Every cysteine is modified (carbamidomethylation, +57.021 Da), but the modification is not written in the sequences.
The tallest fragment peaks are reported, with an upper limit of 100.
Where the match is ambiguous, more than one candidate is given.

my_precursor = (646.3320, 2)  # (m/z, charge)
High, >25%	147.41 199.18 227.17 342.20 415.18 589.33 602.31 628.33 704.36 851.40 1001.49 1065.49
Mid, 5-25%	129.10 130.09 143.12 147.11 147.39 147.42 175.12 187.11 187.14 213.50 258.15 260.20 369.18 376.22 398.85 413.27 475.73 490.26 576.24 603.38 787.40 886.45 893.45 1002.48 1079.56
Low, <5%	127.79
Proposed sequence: LLDVM(+15.99)DVNTQK, 0.99
Mods: oxidation on M5
Theoretical neutral mass: 1290.6490 Da
Precursor mass error: +0.4 ppm
Share of listed intensity explained: 61%
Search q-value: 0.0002
Protein: [histone H3]-dimethyl-L-lysine(36) demethylase (LOC113502805, A0A7E5WHS6)
Observed mass: 1290.649 Da
Order not shown by the fragments: T9-Q10
Fragment assignments:
- y(1)-H2O, 129.10
- y(1)-NH3, 130.09
- y(1), 147.11
- a(2), 199.18
- b(2), 227.17
- y(2)-NH3, 258.15
- b(3), 342.20
- y(3), 376.22
- y(8)++, 475.73
- y(4), 490.26
- y(5), 589.33
- y(6), 704.36
- y(7), 851.40
- y(9)-CH4SO, 1001.49
- y(9), 1065.49

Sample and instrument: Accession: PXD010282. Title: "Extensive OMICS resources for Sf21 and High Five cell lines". Species in the dataset: Spodoptera frugiperda and Trichoplusia ni. Sample details: strain: High Five; material: cells; extract: tryptic peptides, high pH reversed-phase prefractionated; method: MaxQuant Andromeda peak list, HCD FTMS. The sample was digested using trypsin. The software merged each recognised isotope cluster into one peak at charge 1.